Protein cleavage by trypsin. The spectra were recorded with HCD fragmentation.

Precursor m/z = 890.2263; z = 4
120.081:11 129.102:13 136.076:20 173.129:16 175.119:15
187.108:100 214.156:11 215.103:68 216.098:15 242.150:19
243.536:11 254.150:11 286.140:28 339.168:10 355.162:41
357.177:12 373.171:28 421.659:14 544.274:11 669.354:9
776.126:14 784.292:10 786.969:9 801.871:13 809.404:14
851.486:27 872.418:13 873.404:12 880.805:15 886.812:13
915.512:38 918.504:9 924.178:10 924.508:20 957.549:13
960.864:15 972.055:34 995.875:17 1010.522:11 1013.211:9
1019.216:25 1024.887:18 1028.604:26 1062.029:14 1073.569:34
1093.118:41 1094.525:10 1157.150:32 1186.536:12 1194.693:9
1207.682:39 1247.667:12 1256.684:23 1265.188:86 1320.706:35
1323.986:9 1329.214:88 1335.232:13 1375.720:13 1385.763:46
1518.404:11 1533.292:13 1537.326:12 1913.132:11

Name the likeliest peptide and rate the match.
- DVASLSSQLQDTQELLQEETRQKLNVSTKLR, probability 0.99

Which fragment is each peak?
175.119: y1, 187.108: a2, 214.156: internal-QL-CO, 215.103: b2, 216.098: internal-SQ, 242.150: internal-QL, 286.140: b3, 355.162: b4-H2O, 357.177: internal-LQD, 373.171: b4, 786.969: y13^2, 851.486: y14^2, 915.512: y15^2, 924.178: y23^3, 924.508: y23^3 iso1, 972.055: y16^2, 995.875: y25^3, 1024.887: y26^3, 1028.604: y17^2, 1093.118: y18^2, 1157.150: y19^2, 1207.682: y20^2, 1256.684: y21-NH3^2, 1265.188: y21^2, 1320.706: y22-NH3^2, 1329.214: y22^2, 1385.763: y23^2

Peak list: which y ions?
y1, y13, y14, y15, y16, y17, y18, y19, y20, y21, y22, y23, y25 and y26.